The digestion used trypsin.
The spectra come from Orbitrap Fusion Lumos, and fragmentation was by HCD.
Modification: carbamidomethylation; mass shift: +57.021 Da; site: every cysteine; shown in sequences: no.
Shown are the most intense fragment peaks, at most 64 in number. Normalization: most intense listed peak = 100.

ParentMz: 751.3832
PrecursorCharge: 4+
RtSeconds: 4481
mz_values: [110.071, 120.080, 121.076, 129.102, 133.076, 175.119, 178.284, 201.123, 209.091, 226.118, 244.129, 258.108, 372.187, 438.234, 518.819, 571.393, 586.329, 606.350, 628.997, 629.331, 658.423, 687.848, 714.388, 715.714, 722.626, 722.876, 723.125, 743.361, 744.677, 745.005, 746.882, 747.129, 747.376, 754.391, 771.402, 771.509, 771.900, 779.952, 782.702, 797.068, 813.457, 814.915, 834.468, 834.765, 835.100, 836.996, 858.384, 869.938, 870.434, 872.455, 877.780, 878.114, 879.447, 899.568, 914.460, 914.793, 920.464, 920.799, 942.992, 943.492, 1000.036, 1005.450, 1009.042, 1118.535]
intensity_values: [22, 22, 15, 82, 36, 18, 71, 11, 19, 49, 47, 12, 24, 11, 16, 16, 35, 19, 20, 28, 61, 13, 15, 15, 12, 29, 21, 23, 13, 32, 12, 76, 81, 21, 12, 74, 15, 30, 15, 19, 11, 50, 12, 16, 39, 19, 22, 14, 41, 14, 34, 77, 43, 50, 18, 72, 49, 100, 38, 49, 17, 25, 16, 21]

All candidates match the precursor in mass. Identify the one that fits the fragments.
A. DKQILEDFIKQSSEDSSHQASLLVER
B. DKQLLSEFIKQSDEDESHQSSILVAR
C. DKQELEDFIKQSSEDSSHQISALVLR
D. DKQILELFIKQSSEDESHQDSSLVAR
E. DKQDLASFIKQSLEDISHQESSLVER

C, which is DKQELEDFIKQSSEDSSHQISALVLR. b and y ions matched: 5 for A, 7 for B, 23 for C, 6 for D and 5 for E.

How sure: 99%
What each peak is:
920.799 y24+++ M+1
747.376 prec-NH3++++ M+1
878.114 y23+++ M+1
747.129 prec-NH3++++
771.509 y7
658.423 y6
899.568 y8
814.915 y15++
226.118 b2-H2O
943.492 y17++ M+1
920.464 y24+++
244.129 b2
870.434 y16-NH3++
835.100 y22+++ M+1
942.992 y17++
877.780 y23+++
745.005 b19+++ M+1
722.876 y25++++ M+1
629.331 y17+++ M+1
1005.450 b8
372.187 b3
743.361 b6
858.384 b7
110.071 immonium H
120.080 immonium F
723.125 y25++++ M+2
1118.535 b9
628.997 y17+++
797.068 y21+++
175.119 y1
518.819 y9++
571.393 y5
834.765 y22+++
715.714 y19+++
771.900 y14++ M+1
869.938 y16-H2O++
687.848 b11++
744.677 b19+++
771.402 y14++
746.882 prec-H2O++++
258.108 internal-QE
722.626 y25++++
201.123 internal-IS